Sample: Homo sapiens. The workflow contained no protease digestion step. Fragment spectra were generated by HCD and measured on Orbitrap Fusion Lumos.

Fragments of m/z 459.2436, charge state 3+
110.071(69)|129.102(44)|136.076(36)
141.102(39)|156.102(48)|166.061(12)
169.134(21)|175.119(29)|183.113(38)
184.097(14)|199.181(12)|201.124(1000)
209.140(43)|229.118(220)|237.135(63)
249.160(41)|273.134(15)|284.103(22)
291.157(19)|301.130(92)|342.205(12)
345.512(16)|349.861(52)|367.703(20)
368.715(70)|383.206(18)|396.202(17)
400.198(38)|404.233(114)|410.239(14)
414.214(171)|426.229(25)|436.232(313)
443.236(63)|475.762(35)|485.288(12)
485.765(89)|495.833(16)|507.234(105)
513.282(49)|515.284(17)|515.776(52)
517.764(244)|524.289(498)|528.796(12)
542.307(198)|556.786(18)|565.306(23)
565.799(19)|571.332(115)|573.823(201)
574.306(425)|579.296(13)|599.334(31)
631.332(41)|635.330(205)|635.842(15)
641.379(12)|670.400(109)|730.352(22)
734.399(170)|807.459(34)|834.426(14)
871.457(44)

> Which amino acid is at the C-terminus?
Arginine, R.

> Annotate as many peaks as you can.
175.119 y1
507.234 y4
635.330 y5
734.399 y6
367.703 y6++
871.457 y7
436.232 y7++
517.764 y8++
345.512 y8+++
574.306 y9++
383.206 y9+++
229.118 b2
342.205 b3
443.236 y4-CH4SO
571.332 y5-CH4SO
670.400 y6-CH4SO
807.459 y7-CH4SO
404.233 y7-CH4SO++
485.765 y8-CH4SO++
542.307 y9-CH4SO++
565.799 y9-NH3++
201.124 a2
209.140 internal HV-CO
237.135 internal HV
273.134 internal YH-CO
301.130 internal YH
400.198 internal YHV
414.214 internal LYH
513.282 internal LYHV
110.071 imm(H)
136.076 imm(Y)

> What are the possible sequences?
1. DILYHVKGM[Oxidation]QR [99%]